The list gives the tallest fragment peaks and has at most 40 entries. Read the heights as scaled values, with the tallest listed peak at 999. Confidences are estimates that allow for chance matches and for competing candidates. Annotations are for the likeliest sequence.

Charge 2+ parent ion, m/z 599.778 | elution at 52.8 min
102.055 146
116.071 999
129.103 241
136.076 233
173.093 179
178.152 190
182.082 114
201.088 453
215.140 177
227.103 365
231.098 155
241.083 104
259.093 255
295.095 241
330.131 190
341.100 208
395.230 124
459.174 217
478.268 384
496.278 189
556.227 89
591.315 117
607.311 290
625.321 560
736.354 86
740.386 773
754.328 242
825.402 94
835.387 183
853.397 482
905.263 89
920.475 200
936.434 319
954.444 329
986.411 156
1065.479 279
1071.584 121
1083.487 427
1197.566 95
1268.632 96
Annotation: 102.055 [imm(E)], 116.071 [y(1)], 173.093 [a(2)], 201.088 [b(2)], 227.103 [y(2)-H2O], 231.098 [internal-TE], 241.083 [internal-EE-H2O], 259.093 [internal-EE], 330.131 [b(3)], 395.230 [internal-PPTV], 459.174 [b(4)], 496.278 [internal-PPTVT], 556.227 [b(5)], 625.321 [y(6)-H2O], 740.386 [y(7)], 754.328 [b(7)], 825.402 [a(8)], 835.387 [b(8)-H2O], 853.397 [b(8)], 936.434 [b(9)-H2O], 954.444 [b(9)], 1065.479 [b(10)-H2O], 1083.487 [b(10)]
Proposed peptide: AEEEPPTVTEP, probability 0.99
Theoretical neutral mass: 1197.5401 Da | Share of listed intensity explained: 70% | Bonds covered: 8 of 10 | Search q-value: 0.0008 | Protein match: A-kinase anchor protein 12 (AKAP12, Q02952) | Location: 943-953 | Precursor neutral mass: 1197.541 Da | Order not shown by the fragments: A1-E2, P6-T7

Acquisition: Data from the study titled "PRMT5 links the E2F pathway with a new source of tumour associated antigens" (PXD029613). Sample organism: Homo sapiens. There was no protease digestion in this experiment. Instrument used: Orbitrap Fusion Lumos.